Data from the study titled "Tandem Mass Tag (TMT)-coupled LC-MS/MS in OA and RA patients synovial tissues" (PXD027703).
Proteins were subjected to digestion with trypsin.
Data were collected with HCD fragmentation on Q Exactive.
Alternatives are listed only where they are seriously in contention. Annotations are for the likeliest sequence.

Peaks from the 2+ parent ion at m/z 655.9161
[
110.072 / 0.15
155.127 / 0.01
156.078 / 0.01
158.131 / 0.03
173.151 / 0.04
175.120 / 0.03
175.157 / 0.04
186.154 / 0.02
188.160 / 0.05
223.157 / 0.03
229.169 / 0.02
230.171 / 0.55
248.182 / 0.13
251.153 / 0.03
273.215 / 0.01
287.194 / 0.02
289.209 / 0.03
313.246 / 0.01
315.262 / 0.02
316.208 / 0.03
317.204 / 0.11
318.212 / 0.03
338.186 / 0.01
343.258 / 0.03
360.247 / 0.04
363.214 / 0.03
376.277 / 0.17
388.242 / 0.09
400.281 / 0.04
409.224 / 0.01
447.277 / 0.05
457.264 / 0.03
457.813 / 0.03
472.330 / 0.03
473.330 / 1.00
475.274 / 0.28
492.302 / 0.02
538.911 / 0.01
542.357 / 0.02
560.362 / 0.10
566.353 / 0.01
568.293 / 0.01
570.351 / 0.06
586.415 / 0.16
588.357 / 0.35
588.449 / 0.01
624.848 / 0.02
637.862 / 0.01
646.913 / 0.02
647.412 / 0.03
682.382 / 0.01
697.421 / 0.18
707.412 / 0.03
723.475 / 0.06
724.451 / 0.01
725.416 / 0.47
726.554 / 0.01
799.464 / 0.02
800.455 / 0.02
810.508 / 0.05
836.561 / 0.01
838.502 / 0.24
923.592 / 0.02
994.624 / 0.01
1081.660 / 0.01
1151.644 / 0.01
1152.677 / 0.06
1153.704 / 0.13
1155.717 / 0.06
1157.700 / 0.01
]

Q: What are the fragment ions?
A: [(376.277, "y1"), (473.330, "y2"), (586.415, "y3"), (723.475, "y4"), (836.561, "y5"), (923.592, "y6"), (994.624, "y7"), (317.204, "b1"), (388.242, "b2"), (475.274, "b3"), (588.357, "b4"), (725.416, "b5"), (363.214, "b5²⁺"), (838.502, "b6"), (457.264, "b3-H2O"), (570.351, "b4-H2O"), (707.412, "b5-H2O"), (289.209, "a1"), (360.247, "a2"), (447.277, "a3"), (560.362, "a4"), (697.421, "a5"), (810.508, "a6"), (646.913, "p-H2O²⁺"), (223.157, "internal-LH-CO"), (251.153, "internal-LH"), (338.186, "internal-SLH"), (409.224, "internal-ASLH"), (110.072, "Imm-H"), (230.171, "intact tag"), (647.412, "p-H2O²⁺ isotope")]

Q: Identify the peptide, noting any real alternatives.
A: [TMT6plex]-SASLHLPK[TMT6plex] - confident, 99%

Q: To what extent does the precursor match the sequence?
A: From the calculated m/z, 655.9135, an error of +4.0 ppm follows.

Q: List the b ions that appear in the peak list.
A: b1, b2, b3, b4, b5 and b6.

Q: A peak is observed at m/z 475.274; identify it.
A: Assignment for m/z 475.274: b3, i.e. the first 3 residues (SAS), charge 1+.

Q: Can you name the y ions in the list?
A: y1, y2, y3, y4, y5, y6 and y7.